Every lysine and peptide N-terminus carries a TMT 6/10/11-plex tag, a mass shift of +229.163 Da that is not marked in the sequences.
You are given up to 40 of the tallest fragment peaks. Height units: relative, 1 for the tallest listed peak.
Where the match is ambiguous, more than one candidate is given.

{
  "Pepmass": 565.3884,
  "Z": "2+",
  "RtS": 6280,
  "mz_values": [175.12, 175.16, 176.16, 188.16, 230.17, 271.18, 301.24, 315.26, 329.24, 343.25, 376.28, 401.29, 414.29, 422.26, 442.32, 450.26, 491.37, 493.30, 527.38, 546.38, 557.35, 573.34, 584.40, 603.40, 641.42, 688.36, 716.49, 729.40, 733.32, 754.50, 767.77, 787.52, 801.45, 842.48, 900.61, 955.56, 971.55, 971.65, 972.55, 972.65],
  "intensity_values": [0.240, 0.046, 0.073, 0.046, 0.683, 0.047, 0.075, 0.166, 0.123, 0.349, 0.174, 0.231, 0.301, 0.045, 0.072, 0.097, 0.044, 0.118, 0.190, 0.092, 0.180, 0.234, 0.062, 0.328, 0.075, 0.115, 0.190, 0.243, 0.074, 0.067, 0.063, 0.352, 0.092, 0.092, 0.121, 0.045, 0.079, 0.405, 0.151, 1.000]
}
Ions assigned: {"230.17": "tag ion", "315.26": "a1", "343.25": "b1", "376.28": "y1", "414.29": "b2", "527.38": "b3", "546.38": "y3", "584.40": "b4", "603.40": "y4", "641.42": "b5", "716.49": "y5", "754.50": "b6", "787.52": "y6"}
Best candidate: LALGGLK, firm, 99%
PTMs: only the fixed ones
Elemental formula: C47[13C]8H98N10[15N]2O12
Bonds covered: 6 of 6
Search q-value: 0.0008
Order not fixed by the main ion series: none

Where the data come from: Source organism: Lacticaseibacillus rhamnosus. Recorded for this sample: strain: BS-Pro-8 (KCTC 15876BP); material: bacterial vesicles (extracellular vesicles and cell-derived vesicles, pooled); method: TMT 6-plex, nano-LC C18, Orbitrap Exploris 480; tmt channels: extracellular vesicles and cell-derived vesicles. Digestion of the proteins employed trypsin. Fragmentation technique: HCD.